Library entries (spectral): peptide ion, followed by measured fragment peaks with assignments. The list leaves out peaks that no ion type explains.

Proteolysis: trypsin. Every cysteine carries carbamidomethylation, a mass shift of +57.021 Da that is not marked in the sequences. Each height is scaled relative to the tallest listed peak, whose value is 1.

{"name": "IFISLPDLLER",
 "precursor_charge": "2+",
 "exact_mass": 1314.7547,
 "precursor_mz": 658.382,
 "peakList": [[233.171,1.00,"a2"],[243.141,0.12,"b2-H2O"],[261.166,0.77,"b2"],[326.173,0.34,"internal-LPD"],[330.183,0.23,"internal-FIS-H2O"],[348.196,0.14,"internal-FIS"],[439.255,0.17,"internal-LPDL"],[443.269,0.13,"b4-H2O"],[471.241,0.15,"internal-DLLE"],[530.331,0.93,"y4"],[645.357,0.14,"y5"],[725.380,0.14,"y6-NH3"],[742.403,0.63,"y6"],[855.511,0.12,"y7"],[942.534,0.25,"y8"],[1055.603,0.47,"y9"],[1202.671,0.13,"y10"]]}
P(correct): 99%